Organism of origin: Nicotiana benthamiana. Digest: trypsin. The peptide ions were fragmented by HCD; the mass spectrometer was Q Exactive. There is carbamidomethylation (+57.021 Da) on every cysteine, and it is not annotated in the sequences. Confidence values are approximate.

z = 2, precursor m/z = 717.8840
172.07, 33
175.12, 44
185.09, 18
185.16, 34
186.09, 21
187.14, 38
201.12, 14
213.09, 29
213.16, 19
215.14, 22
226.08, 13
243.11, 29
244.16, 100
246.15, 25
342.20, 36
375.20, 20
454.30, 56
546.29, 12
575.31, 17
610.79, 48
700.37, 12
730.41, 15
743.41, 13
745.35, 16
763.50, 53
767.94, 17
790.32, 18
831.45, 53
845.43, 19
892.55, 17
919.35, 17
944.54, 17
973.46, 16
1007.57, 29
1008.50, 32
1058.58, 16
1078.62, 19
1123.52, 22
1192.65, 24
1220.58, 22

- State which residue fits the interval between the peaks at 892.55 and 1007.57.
  Delta = 115.02; match: aspartate (D) (residue mass 115.03).

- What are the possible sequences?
  NGANADEPVLPLPK, very high

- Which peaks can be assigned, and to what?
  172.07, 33 [b2+]
175.12, 44 [unknown]
185.09, 18 [unknown]
185.16, 34 [unknown]
186.09, 21 [unknown]
187.14, 38 [unknown]
201.12, 14 [unknown]
213.09, 29 [unknown]
213.16, 19 [unknown]
215.14, 22 [unknown]
226.08, 13 [b3-NH3+]
243.11, 29 [b3+]
244.16, 100 [y2+]
246.15, 25 [unknown]
342.20, 36 [unknown]
375.20, 20 [unknown]
454.30, 56 [y4+]
546.29, 12 [unknown]
575.31, 17 [unknown]
610.79, 48 [unknown]
700.37, 12 [unknown]
730.41, 15 [unknown]
743.41, 13 [unknown]
745.35, 16 [unknown]
763.50, 53 [y7+]
767.94, 17 [unknown]
790.32, 18 [unknown]
831.45, 53 [unknown]
845.43, 19 [unknown]
892.55, 17 [y8+]
919.35, 17 [unknown]
944.54, 17 [unknown]
973.46, 16 [unknown]
1007.57, 29 [y9+]
1008.50, 32 [unknown]
1058.58, 16 [unknown]
1078.62, 19 [unknown]
1123.52, 22 [unknown]
1192.65, 24 [y11+]
1220.58, 22 [unknown]
Likely co-fragmented peptide: LTPDYDALDVANK [z=2] - b2+ (215.14), y5+ (546.29), y7+ (730.41), y8+ (845.43), y9+ (1008.50), y10+ (1123.52), y11+ (1220.58)